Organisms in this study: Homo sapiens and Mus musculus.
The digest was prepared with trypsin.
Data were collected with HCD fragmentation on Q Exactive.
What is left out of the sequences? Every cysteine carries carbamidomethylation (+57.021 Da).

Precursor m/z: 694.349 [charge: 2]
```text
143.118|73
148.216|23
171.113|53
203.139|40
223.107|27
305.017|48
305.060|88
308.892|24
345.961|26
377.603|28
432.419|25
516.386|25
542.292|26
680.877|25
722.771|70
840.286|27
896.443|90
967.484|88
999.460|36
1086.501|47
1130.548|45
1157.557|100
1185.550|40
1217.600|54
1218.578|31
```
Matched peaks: [(143.12, "a2"), (171.11, "b2"), (203.14, "y2"), (896.44, "y8"), (967.48, "y9"), (999.46, "b9"), (1086.50, "b10"), (1130.55, "y10"), (1157.56, "a11"), (1185.55, "b11"), (1217.60, "y11")]
Peptide candidates:
1) VASYAAWIDSVLA, carrying a sodium ion in place of a proton (+21.982 Da) at an undetermined site 90%
From protein: Complement factor D (CFD, P00746); Species: Homo sapiens; Neutral mass: 1386.683 Da